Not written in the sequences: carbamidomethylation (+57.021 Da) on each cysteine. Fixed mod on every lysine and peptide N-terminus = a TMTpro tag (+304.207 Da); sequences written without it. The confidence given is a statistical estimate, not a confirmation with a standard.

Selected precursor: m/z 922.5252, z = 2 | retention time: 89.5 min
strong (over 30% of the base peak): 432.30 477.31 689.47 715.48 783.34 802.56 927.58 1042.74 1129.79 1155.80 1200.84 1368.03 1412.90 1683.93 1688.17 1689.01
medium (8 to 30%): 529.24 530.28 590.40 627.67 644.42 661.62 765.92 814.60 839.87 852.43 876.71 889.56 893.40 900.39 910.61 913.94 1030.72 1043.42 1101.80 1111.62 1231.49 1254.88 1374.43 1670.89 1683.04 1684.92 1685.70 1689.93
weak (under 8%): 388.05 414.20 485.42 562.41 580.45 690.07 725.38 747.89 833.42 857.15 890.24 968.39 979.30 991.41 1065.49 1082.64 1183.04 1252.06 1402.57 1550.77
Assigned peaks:
- y4, 432.30
- y6 +PD, 644.42
- y7 +A, 715.48
- y8 +V, 814.60
- y9 +L, 927.58
- y10 +D, 1042.74
- y11 +I, 1155.80
- y12 +V, 1254.88
- y13 +L, 1368.03
- b2 +GD, 477.31
- b3 +L, 590.40
- b4 +V, 689.47
- b5 +I, 802.56
- b7 +DL, 1030.72
- b8 +V, 1129.79
- b9 +A, 1200.84
- b11 +PD, 1412.90
- y4-H2O, 414.20
- y9-NH3, 910.61
- a3, 562.41
- a4, 661.62
- a6, 889.56
- a8, 1101.80
- precursor-H2O^2, 913.94
Best hit: GDLVIDLVAPDGTVR 0.99
PTMs: only the fixed ones; Formula: C75[13C]7H139N19[15N]2O26; Calculated mass: 1843.0376 Da; Mass error: -0.9 ppm; From protein: Protease (DEJ46_05545, A0A5P2AKI0); Location: 499-513; Organism: Streptomyces venezuelae; Measured neutral mass: 1843.036 Da

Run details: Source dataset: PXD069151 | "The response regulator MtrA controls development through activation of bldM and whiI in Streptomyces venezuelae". This one is from Streptomyces venezuelae. Conditions of this sample: strain: NRRL B-65442; material: mycelium from agar colonies; time: 5 days; mixed channels: wild type and mtrA deletion, each on MYM agar and R2YE agar; genome: NZ_CP018074.1. Enzymatic digestion was performed using trypsin. Instrument: Orbitrap Eclipse (fragmentation by CID). Fragment m/z values are accurate only to about 0.5.